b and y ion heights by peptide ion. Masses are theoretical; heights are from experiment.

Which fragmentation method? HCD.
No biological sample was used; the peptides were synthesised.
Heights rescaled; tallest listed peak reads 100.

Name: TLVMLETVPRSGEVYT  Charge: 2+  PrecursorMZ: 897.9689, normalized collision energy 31
120.066 2 = y1
215.139 72 = b2
283.129 17 = y2
314.207 60 = b3
445.248 18 = b4
558.332 7 = b5
687.375 3 = b6
811.394 4 = y7
908.447 100 = y8
1007.516 21 = y9
1108.563 40 = y10
1237.606 48 = y11
1350.690 30 = y12
1413.741 9 = b13
1481.730 25 = y13
1512.809 7 = b14
1580.799 5 = y14

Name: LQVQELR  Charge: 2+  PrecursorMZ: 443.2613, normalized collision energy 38
175.119 69 = y1
242.150 23 = b2
288.203 43 = y2
417.246 11 = y3
545.304 36 = y4
644.373 100 = y5
772.431 20 = y6

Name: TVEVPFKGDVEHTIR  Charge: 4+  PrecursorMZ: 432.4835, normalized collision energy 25
175.119 2 = y1
201.123 50 = b2
263.658 5 = y4++
328.180 2 = y5++
330.166 2 = b3
377.714 6 = y6++
389.251 6 = y3
433.567 100 = y11+++
463.738 8 = y8++
466.589 16 = y12+++
509.604 30 = y13+++
526.310 6 = y4
527.786 14 = y9++
542.626 21 = y14+++
601.320 9 = y10++
649.846 97 = y11++
655.352 2 = y5
699.380 7 = y12++
754.421 1 = y6
763.902 2 = y13++
926.469 6 = y8
1054.564 2 = y9

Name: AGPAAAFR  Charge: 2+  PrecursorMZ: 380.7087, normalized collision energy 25
129.066 3 = b2
175.119 2 = y1
226.119 6 = b3
297.156 3 = b4
316.679 100 = y6++
322.187 2 = y2
345.190 11 = y7++
368.193 2 = b5
393.224 8 = y3
464.262 19 = y4
535.299 15 = y5
632.352 5 = y6
689.373 1 = y7

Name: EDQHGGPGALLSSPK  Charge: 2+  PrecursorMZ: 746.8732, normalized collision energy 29
147.113 21 = y1
244.166 93 = y2
331.198 29 = y3
373.135 9 = b3
418.230 27 = y4
510.194 31 = b4
531.314 15 = y5
560.809 71 = y12++
567.216 18 = b5
624.237 15 = b6
624.838 23 = y13++
644.398 6 = y6
682.352 16 = y14++
849.349 9 = b9
869.509 30 = y9
926.531 44 = y10
962.433 18 = b10
983.552 100 = y11
1075.517 17 = b11
1120.611 17 = y12
1162.549 7 = b12
1249.581 7 = b13

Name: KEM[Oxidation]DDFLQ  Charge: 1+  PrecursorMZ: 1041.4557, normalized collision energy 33
147.076 30 = y1
258.145 28 = b2
260.160 37 = y2
405.180 35 = b3
407.229 7 = y3
520.207 75 = b4
522.256 3 = y4
635.234 100 = b5
637.283 2 = y5
782.303 72 = b6
784.318 3 = y6
895.387 72 = b7

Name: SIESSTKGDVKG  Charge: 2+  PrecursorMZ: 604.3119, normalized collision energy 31
201.123 74 = b2
204.134 39 = y2
303.203 63 = y3
330.166 20 = b3
417.198 8 = b4
418.230 3 = y4
439.733 14 = y9++
475.251 8 = y5
504.254 60 = y10++
560.796 11 = y11++
603.346 8 = y6
704.394 12 = y7
791.426 24 = y8
878.458 47 = y9
905.421 64 = b9
1004.490 30 = b10
1007.500 100 = y10

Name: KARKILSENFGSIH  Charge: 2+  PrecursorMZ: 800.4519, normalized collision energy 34
156.077 100 = y1
269.161 12 = y2
356.193 3 = y3
356.240 3 = b3
413.214 6 = y4
463.793 3 = b8++
484.335 2 = b4
520.814 4 = b9++
560.283 3 = y5
622.859 5 = b11++
666.375 14 = b12++
710.504 3 = b6
722.917 3 = b13++
926.578 4 = b8
1040.621 5 = b9
1244.711 5 = b11
1331.743 9 = b12
1444.827 9 = b13

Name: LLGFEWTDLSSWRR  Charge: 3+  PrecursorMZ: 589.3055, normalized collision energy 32
175.119 3 = y1
227.175 7 = b2
284.197 2 = b3
402.727 10 = y6++
510.765 2 = y8++
603.804 12 = y9++
668.326 11 = y10++
741.860 7 = y11++
770.371 100 = y12++
804.448 4 = y6
826.913 19 = y13++